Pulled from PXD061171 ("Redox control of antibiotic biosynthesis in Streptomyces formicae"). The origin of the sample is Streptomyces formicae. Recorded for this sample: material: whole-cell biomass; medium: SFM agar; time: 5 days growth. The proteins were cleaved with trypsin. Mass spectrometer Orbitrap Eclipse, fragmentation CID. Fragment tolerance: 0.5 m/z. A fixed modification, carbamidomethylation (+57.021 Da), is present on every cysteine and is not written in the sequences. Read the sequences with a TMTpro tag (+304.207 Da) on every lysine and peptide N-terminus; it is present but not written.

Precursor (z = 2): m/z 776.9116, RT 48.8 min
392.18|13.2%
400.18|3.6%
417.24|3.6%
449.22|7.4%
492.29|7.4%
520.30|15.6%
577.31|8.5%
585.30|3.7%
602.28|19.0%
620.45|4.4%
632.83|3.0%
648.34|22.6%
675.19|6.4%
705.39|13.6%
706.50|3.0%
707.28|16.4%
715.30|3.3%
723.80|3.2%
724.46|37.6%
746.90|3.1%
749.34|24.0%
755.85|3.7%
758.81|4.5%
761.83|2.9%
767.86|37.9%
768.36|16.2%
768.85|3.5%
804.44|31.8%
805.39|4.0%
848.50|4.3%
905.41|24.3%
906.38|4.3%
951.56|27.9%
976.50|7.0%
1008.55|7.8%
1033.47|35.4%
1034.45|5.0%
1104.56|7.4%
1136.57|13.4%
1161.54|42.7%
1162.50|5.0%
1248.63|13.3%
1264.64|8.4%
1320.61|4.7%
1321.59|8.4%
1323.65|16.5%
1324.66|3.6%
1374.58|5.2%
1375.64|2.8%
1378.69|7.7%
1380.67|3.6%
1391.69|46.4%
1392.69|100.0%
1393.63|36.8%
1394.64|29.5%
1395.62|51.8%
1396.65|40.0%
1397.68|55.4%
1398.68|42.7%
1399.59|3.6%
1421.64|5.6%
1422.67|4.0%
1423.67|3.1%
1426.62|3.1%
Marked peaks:
417.24	y4
602.28	y6 +GQ
749.34	y7 +F
848.50	y8 +V
905.41	y9 +G
976.50	y10 +A
1033.47	y11 +G
1104.56	y12 +A
1161.54	y13 +G
392.18	b1 +S
449.22	b2 +G
520.30	b3 +A
577.31	b4 +G
648.34	b5 +A
705.39	b6 +G
804.44	b7 +V
951.56	b8 +F
1008.55	b9 +G
1136.57	b10 +Q
1264.64	b11 +Q
1321.59	b12 +G
1378.69	b13 +G
400.18	y4-17
585.30	y6-17
492.29	a3
620.45	a5
767.86	precursor-18^2
706.50	b6 iso1
805.39	b7 iso1
906.38	y9 iso1
1034.45	y11 iso1
1162.50	y13 iso1
Sequences that fit:
#1 SGAGAGVFGQQGGR (99%)
Modifications: only the fixed ones; Molecular formula: C59[13C]7H106N20[15N]2O21; Mass error: +0.5 ppm; Organism: Streptomyces formicae; Order taken from the database: none